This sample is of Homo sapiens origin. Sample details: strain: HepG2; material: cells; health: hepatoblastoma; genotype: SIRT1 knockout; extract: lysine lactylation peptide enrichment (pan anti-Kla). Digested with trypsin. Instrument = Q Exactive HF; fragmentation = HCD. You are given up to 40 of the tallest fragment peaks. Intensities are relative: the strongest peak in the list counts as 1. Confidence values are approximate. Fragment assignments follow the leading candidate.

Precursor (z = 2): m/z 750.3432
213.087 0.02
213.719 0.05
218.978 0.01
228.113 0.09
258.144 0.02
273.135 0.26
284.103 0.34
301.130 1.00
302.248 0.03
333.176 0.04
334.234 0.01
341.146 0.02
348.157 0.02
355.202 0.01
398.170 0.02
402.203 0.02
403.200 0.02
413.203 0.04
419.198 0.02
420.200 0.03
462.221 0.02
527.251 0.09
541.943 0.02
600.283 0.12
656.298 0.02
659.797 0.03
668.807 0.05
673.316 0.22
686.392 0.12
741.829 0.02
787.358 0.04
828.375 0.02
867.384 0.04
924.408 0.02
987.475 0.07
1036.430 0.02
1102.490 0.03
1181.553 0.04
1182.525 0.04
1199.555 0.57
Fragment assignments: int(PD) (213.087), y2-H2O (258.144), a2 (273.135), b2 (301.130), y3 (333.176), int(PNE) (341.146), int(PNEG) (398.170), int(PDK(+72.02)) (413.203), y4 (462.221), y10++ (600.283), y11++ (668.807), y6 (673.316), parent-NH3++ (741.829), y7 (787.358), y8 (987.475), y9 (1102.490), y10-H2O (1181.553), y10-NH3 (1182.525), y10 (1199.555)
ID: YHPDK(+72.02)NPNEGEK
Confidence: 0.75
Competing matches: none
Observed mass: 1498.672 Da